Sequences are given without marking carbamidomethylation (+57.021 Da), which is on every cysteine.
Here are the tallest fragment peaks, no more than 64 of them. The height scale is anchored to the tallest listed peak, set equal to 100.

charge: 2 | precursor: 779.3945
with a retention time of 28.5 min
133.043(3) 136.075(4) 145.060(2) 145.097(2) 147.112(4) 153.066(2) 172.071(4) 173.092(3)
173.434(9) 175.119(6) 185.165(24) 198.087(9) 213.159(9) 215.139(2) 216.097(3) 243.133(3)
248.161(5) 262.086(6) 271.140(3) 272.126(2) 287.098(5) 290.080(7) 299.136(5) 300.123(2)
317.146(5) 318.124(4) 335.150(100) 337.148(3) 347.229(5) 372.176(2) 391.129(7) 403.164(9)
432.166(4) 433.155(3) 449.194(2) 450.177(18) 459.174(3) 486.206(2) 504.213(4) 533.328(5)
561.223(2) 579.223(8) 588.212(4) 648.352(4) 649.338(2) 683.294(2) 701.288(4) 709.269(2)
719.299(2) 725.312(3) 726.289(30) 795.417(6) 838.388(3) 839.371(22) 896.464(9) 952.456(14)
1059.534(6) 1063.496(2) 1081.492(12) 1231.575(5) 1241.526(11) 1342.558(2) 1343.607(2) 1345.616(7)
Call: IVNGDYTFDSVVTK (confident)
Modified residues: none
Calculated mass: 1556.7722 Da
Precursor mass error: +1.4 ppm
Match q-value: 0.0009
Source protein: Receptor family ligand-binding protein (HMPREF0397_0475, D5RB90)
Neutral mass: 1556.774 Da
Order taken from the database: I1-V2, G4-D5, S10-V11
Labelled peaks: imm. Y 136.075 | y1+ 147.112 | a2+ 185.165 | b2+ 213.159 | y2+ 248.161 | y3+ 347.229 | y5+ 533.328 | y6+ 648.352 | y7+ 795.417 | y8+ 896.464 | y9+ 1059.534 | y11+ 1231.575 | y12+ 1345.616
Another precursor seems to contribute: GSATCELIFENCR [z=2] - b2+ 145.060 | y1+ 175.119 | b3+ 216.097 | b4+ 317.146 | y2+ 335.150 | y3+ 449.194 | b7+ 719.299 | y6+ 838.388

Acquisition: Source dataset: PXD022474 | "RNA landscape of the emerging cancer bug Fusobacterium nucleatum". Sample organism: Fusobacterium nucleatum subsp. nucleatum ATCC 23726. Experimental condition: strain: ATCC 23726. Enzyme: trypsin. MS2 spectra: HCD, acquired on Orbitrap Fusion.